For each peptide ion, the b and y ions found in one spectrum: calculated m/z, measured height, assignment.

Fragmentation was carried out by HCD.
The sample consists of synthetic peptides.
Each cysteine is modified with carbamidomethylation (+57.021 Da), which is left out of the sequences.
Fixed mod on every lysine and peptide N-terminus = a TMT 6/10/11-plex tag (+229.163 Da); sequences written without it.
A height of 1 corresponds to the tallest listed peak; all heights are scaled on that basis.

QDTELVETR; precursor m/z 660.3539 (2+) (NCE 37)
- [175.119, 0.340] [y1+]
- [276.167, 1.000] [y2+]
- [358.229, 0.180] [b1+]
- [405.209, 0.050] [y3+]
- [473.256, 0.410] [b2+]
- [504.278, 0.050] [y4+]
- [574.303, 0.110] [b3+]
- [617.362, 0.200] [y5+]
- [703.346, 0.720] [b4+]
- [746.404, 0.060] [y6+]
- [816.430, 0.700] [b5+]
- [847.452, 0.450] [y7+]
- [915.498, 0.300] [b6+]
- [962.479, 0.170] [y8+]
- [1044.541, 0.300] [b7+]
- [1145.589, 0.090] [b8+]

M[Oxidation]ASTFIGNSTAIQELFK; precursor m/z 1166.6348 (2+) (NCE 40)
- [376.276, 1.000] [y1+]
- [377.206, 0.190] [b1+]
- [448.243, 0.070] [b2+]
- [523.344, 0.710] [y2+]
- [535.275, 0.100] [b3+]
- [636.322, 0.130] [b4+]
- [636.428, 0.480] [y3+]
- [765.471, 0.310] [y4+]
- [783.391, 0.160] [b5+]
- [893.529, 0.350] [y5+]
- [896.475, 0.090] [b6+]
- [953.496, 0.050] [b7+]
- [1006.613, 0.170] [y6+]
- [1077.651, 0.150] [y7+]
- [1178.698, 0.090] [y8+]
- [1265.730, 0.080] [y9+]
- [1436.795, 0.110] [y11+]

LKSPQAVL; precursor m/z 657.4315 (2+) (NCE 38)
- [231.170, 0.040] [y2+]
- [343.254, 0.060] [b1+]
- [442.802, 0.010] [b4++]
- [506.831, 0.880] [b5++]
- [527.319, 0.020] [y5+]
- [542.350, 1.000] [b6++]
- [591.884, 0.350] [b7++]
- [700.512, 0.040] [b2+]
- [787.544, 0.030] [b3+]
- [971.609, 0.020] [y7+]
- [1012.656, 0.020] [b5+]
- [1083.693, 0.020] [b6+]

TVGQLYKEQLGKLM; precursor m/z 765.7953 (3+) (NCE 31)
- [331.218, 0.500] [b1+]
- [624.889, 0.500] [b7++]
- [677.422, 1.000] [y4+]
- [689.411, 1.000] [b8++]
- [753.440, 1.000] [b9++]
- [809.982, 0.500] [b10++]
- [933.550, 0.500] [y12++]
- [983.084, 0.500] [y13++]

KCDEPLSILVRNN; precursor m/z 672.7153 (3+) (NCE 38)
- [133.061, 0.030] [y1+]
- [247.104, 0.020] [y2+]
- [294.218, 0.060] [b1++]
- [374.233, 0.040] [b2++]
- [403.205, 0.030] [y3+]
- [431.746, 1.000] [b3++]
- [496.268, 0.350] [b4++]
- [502.273, 0.030] [y4+]
- [544.794, 0.160] [b5++]
- [587.428, 0.030] [b1+]
- [601.336, 0.130] [b6++]
- [615.357, 0.080] [y5+]
- [644.852, 0.280] [b7++]
- [701.394, 0.130] [b8++]
- [728.441, 0.050] [y6+]
- [757.936, 0.100] [b9++]
- [807.470, 0.020] [b10++]
- [815.473, 0.110] [y7+]
- [862.486, 0.040] [b3+]
- [928.557, 0.030] [y8+]
- [991.528, 0.030] [b4+]
- [1025.610, 0.120] [y9+]
- [1154.653, 0.080] [y10+]